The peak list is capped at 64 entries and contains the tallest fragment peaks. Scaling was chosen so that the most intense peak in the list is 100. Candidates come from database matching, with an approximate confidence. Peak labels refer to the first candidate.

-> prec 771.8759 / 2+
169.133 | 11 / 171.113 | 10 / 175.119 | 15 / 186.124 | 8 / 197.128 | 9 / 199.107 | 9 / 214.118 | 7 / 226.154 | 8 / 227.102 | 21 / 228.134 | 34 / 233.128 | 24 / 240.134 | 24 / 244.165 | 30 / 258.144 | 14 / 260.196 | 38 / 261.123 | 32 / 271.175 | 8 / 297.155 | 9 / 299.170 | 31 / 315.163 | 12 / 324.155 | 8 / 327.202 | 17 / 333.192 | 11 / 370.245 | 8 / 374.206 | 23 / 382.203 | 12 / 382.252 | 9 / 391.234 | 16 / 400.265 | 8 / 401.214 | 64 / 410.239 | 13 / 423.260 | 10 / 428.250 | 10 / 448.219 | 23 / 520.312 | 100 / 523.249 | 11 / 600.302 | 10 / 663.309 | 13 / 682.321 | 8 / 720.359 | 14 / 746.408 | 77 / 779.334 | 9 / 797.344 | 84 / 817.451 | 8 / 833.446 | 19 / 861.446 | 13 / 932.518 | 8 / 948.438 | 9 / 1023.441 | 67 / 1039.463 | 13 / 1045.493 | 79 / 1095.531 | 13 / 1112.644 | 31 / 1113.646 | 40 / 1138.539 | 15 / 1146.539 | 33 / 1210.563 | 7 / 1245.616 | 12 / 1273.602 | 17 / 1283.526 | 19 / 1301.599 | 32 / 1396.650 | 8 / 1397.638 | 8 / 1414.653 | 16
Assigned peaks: 260.20 [y2]; 423.26 [y3]; 520.31 [y4]; 746.41 [y6]; 1095.53 [y9]; 1210.56 [y10]; 1414.65 [y12]; 186.12 [b2]; 333.19 [b3]; 448.22 [b4]; 682.32 [b6]; 797.34 [b7]; 1023.44 [b9]; 1396.65 [b12]; 1397.64 [y12-NH3]; 779.33 [b7-H2O]; 324.16 [int. PEP]; 374.21 [int. PYL]; 600.30 [int. PEPYL]
First choice: KGFDSFDPEPYLK
Chance of being right: 99%
Mods: none
Calculated mass: 1541.7402 Da
Precursor error: -1.9 ppm
Share of listed intensity explained: 38%
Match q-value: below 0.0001
Source protein: LysM domain/M23/M37 peptidase (SPO2686, Q5LQ10)
Residues: 384-396
Protein's organism: Ruegeria pomeroyi
Measured neutral mass: 1541.737 Da
Probable second peptide in the scan: EKGLPVVNIAQPFK, 2+, precursor 770.45. Ions: 258.14 [b2]; 391.23 [y3]; 428.25 [b4]; 817.45 [y7]; 1112.64 [y10]

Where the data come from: The study's record names Alteromonas macleodii and Ruegeria pomeroyi DSS-3. The protease here was trypsin. Spectrometer: Orbitrap Fusion.